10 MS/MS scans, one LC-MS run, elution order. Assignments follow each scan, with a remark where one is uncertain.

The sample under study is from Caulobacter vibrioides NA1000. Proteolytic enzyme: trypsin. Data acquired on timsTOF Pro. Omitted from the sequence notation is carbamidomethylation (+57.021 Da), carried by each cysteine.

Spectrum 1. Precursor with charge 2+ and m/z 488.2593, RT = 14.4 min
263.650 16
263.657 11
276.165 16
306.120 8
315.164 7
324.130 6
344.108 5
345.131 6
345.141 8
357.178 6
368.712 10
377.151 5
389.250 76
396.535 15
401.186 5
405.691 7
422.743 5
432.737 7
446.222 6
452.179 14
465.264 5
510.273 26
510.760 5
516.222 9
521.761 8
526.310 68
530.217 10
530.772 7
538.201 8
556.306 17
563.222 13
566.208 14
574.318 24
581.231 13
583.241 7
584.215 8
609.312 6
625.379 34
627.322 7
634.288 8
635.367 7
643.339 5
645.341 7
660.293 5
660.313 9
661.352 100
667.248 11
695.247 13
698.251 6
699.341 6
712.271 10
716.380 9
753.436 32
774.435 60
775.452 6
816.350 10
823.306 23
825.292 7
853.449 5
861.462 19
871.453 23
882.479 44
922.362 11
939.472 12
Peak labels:
661.35	y6+
774.44	y7+
574.32	y5+
861.46	y8+
556.31	y5-H2O+
345.14	internal SEQ
315.16	b3+
357.18	internal EQV
643.34	y6-H2O+
Assignment: NSLSEQVAK
Probability: 99%
Protein match: Chromosome partitioning protein ParA (parA, B8GW31); Location: 196-204
Apparently also in the isolation window: EMEGHEQVHLTR, charge 3, m/z 489.23; its peaks: y2+ 276.17, y3+ 389.25, y4+ 526.31, b5+ 584.22, y5+ 625.38, y6+ 753.44, y7+ 882.48

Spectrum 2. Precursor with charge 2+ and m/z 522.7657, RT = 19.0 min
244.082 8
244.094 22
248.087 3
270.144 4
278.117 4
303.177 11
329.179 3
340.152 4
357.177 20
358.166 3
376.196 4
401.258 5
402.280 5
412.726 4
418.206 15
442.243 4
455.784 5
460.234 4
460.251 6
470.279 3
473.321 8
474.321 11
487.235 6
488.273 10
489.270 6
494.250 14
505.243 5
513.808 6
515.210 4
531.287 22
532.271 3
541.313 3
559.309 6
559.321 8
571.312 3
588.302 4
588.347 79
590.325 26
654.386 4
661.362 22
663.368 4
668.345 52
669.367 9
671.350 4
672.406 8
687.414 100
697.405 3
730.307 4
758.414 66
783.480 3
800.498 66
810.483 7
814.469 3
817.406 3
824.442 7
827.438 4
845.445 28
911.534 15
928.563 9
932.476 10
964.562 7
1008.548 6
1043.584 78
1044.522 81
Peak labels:
1044.52	p+
668.35	y6+
531.29	y5+
418.21	y4+
494.25	y9++
303.18	y3+
824.44	y8+
412.73	y8++
278.12	b3+
Assignment: GYGVHLDGAR
Probability: 90%
Protein match: Low-specificity L-threonine aldolase (CCNA_03190, A0A0H3CBP0); Location: 171-180
Apparently also in the isolation window: DQLVDAVRK, charge 2, m/z 522.30; its peaks: b2+ 244.09, b3+ 357.18, y3+ 402.28, y4+ 473.32, y5+ 588.35, y6+ 687.41, y7+ 800.50, y8+ 928.56

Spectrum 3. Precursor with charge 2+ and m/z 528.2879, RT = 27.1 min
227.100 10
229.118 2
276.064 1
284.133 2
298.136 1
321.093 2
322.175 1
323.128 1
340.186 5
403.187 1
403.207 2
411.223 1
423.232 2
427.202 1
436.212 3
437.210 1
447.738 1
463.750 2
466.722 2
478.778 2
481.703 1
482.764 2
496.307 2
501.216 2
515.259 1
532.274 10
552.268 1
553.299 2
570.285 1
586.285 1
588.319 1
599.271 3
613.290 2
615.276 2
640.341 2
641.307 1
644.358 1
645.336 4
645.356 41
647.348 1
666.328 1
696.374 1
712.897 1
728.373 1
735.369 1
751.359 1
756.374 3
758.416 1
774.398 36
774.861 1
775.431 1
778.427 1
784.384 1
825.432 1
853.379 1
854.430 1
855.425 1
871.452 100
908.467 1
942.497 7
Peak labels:
871.45	y7+
645.36	y5+
774.40	y6+
532.27	y4+
942.50	y8+
340.19	internal PEL
501.22	internal ELEE
229.12	internal EV
411.22	b4+
322.18	internal PEL-H2O
854.43	y7-NH3+
Assignment: IAPELEEVR
Probability: 99%
Protein match: Chromosome partition protein Smc (smc, B8GZ28); Location: 345-353

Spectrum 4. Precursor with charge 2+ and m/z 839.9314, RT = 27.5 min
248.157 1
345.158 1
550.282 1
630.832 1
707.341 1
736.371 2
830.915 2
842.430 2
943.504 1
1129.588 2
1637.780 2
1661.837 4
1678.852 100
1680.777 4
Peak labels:
736.37	y6+
830.92	p-H2O++
1129.59	b10+
943.50	b9+
550.28	y5+
707.34	b13-H2O++
248.16	y2+
Assignment: YARPEAAAIWSSQTK
Probability: 60%
Not ruled out: another sequence or form (prob. 40%)

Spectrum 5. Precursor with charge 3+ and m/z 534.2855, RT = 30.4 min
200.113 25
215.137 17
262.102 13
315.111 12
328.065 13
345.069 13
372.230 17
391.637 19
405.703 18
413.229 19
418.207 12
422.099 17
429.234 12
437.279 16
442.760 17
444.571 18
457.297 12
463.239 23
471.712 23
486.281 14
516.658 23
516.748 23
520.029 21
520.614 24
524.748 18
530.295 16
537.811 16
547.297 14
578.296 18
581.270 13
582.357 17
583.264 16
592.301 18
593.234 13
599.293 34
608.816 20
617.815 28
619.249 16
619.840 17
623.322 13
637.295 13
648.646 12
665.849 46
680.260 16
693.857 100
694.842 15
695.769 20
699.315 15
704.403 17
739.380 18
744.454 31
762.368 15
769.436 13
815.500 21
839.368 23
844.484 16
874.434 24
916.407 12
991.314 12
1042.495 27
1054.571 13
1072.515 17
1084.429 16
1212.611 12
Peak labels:
693.86	y13++
744.45	y7+
839.37	b8-H2O+
815.50	y8+
215.14	b2+
1054.57	y10-H2O+
Assignment: TIGPCEQALKDAGLK
Probability: 60%
Not ruled out: another sequence or form (prob. 40%)

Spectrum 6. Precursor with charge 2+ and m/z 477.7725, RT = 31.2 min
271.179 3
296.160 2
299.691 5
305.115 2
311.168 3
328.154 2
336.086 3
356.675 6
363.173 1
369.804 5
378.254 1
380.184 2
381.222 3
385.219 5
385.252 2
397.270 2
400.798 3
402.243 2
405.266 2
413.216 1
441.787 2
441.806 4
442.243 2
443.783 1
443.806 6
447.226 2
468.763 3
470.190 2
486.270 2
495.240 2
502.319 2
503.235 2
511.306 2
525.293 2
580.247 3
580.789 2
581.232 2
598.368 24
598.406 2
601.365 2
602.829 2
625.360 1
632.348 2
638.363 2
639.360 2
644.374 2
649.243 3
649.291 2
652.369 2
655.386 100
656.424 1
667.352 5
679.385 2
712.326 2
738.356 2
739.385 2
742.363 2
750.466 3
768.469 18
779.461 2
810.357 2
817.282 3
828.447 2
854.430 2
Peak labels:
655.39	y6+
598.37	y5+
768.47	y7+
667.35	b7+
385.22	y3-NH3+
299.69	y5++
311.17	internal PVN
271.18	y2-NH3+
468.76	p-H2O++
402.24	y3+
638.36	y6-NH3+
Assignment: DAIGPVNLR
Probability: 99%
Protein match: Chromosome partition protein Smc (smc, B8GZ28); Location: 939-947

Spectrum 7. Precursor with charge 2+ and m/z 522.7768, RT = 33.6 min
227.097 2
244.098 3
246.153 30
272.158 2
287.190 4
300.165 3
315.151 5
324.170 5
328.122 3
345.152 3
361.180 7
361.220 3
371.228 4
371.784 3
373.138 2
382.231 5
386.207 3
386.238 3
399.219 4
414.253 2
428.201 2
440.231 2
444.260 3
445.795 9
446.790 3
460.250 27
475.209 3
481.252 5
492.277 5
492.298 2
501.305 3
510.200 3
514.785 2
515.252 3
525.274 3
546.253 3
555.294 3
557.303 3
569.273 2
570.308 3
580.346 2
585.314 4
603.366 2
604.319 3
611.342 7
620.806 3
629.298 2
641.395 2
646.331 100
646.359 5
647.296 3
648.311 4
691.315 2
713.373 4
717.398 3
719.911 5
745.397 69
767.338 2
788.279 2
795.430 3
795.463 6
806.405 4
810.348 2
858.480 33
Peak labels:
646.33	y5+
745.40	y6+
858.48	y7+
246.15	y2+
460.25	y4+
361.18	y3+
315.15	y5-NH3++
399.22	b4+
585.31	b5+
371.23	a4+
557.30	a5+
629.30	y5-NH3+
272.16	a3+
Assignment: GEIVWVDAR
Probability: 99%
Protein match: 16S rRNA m(2)G 1207 methyltransferase RsmC (CCNA_01914, A0A0H3C929); Location: 213-221

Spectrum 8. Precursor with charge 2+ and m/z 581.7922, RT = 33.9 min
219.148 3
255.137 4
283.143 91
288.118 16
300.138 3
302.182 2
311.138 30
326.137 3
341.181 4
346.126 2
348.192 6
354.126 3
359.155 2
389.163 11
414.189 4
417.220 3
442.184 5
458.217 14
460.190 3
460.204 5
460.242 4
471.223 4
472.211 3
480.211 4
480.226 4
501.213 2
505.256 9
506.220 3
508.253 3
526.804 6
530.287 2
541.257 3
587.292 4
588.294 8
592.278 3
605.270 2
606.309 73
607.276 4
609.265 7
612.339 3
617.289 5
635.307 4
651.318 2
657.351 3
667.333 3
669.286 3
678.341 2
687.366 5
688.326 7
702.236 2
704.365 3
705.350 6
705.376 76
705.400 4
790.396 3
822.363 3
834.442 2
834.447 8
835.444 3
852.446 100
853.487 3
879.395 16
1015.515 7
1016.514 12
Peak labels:
852.45	y8+
283.14	a2+
705.38	y7+
606.31	y6+
311.14	b2+
288.12	internal SAE
389.16	internal TSAE
505.26	y5+
588.29	y6-H2O+
1015.52	y9+
348.19	internal FVT
687.37	y7-H2O+
508.25	y9++
359.16	internal SAEA
834.44	y8-H2O+
Assignment: FYFVTSAEAK
Probability: 99%
Protein match: Putative NADH dehydrogenase/NAD(P)H nitroreductase CCNA_00059 (CCNA_00059, B8GXF0); Location: 53-62

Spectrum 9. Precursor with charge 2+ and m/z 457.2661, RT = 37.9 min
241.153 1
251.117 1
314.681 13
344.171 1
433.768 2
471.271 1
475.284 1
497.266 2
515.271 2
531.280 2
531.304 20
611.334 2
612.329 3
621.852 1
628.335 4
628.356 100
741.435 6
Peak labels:
628.36	y5+
531.30	y4+
314.68	y5++
741.44	y6+
611.33	y5-NH3+
344.17	y2-NH3+
Assignment: TAIPGLWR
Probability: 90%
Protein match: N-acyl-D-glucosamine 2-epimerase (CCNA_03732, A0A0H3CCZ1); Location: 342-349

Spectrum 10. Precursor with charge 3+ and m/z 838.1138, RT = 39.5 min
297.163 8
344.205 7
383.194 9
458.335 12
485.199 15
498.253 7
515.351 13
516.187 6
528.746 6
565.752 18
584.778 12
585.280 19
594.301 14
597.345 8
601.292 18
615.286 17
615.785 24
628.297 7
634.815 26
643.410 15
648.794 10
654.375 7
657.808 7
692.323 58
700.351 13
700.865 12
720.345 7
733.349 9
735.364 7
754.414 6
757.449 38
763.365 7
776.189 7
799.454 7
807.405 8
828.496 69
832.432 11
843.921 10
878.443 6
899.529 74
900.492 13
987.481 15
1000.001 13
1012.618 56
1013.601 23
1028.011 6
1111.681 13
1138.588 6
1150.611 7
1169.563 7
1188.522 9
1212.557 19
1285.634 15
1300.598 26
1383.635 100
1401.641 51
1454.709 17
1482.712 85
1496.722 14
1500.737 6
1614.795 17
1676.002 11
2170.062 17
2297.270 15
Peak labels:
1383.64	b14-H2O+
1482.71	b15-H2O+
899.53	y9+
828.50	y8+
692.32	b14-H2O++
1012.62	y10+
1401.64	b14+
757.45	y7+
1300.60	b13+
615.79	b12++ isotope
1212.56	b12-NH3+
565.75	b11++
615.29	b12++
485.20	b5+
2297.27	y23+
643.41	y6+
515.35	y5+
1111.68	y11+
458.34	y4+
832.43	p-NH3+++
807.41	b16++
878.44	b18++
1028.01	b21++
1500.74	b15+
Assignment: TNPGDGKETTEVATVLAANQGVVLK
Probability: 99%
Protein match: DUF4139 domain-containing protein (CCNA_01090, A0A0H3C8L8); Location: 105-129